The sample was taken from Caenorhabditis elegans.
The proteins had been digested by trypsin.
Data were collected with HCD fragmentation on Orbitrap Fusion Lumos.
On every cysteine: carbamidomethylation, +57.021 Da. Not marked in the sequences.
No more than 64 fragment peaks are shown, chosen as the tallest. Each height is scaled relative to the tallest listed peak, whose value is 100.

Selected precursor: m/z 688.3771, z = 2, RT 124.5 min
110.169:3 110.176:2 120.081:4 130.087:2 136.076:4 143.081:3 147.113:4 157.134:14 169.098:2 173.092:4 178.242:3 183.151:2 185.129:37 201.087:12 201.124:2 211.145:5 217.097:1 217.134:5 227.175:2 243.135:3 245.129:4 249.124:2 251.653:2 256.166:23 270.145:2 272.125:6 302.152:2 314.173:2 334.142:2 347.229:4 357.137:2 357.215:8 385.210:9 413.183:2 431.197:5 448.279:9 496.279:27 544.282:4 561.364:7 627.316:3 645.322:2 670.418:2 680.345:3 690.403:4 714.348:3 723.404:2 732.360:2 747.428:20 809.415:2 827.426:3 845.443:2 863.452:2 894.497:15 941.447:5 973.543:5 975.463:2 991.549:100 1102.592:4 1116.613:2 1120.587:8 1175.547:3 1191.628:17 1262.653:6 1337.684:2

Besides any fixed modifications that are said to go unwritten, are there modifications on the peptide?
Modifications to report: none.

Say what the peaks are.
y1 +K = 147.11, y3 +SL = 347.23, y4 +T = 448.28, y5 +L = 561.36, y6 +E = 690.40, y7 +G = 747.43, y8 +F = 894.50, y9 +P = 991.55, y9²⁺ = 496.28, y10 +E = 1120.59, y11 +A = 1191.63, b2 +LA = 185.13, b3 +A = 256.17, b4 +E = 385.21, y1-NH3 = 130.09, y9-H2O = 973.54, y10-H2O = 1102.59, a2 = 157.13, a4 = 357.22, internal-AA = 143.08, internal-AE-CO = 173.09, internal-AE = 201.09, internal-SL = 201.12, internal-PF-CO = 217.13, internal-EL = 243.14, internal-PF = 245.13, internal-AAE = 272.13, internal-PFG = 302.15, internal-FGE = 334.14, internal-EPFG = 431.20, internal-PFGEL = 544.28, internal-PFGELT = 645.32, F immonium = 120.08

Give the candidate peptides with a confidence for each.
LAAEPFGELTSLK
P(correct): 99%
Lower-ranked matches: none close

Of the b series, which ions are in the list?
b2, b3 and b4.

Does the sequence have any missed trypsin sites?
There are none.

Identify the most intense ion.
The peak at m/z 991.549 is y9: the last 9 residues (PFGELTSLK), charge 1+.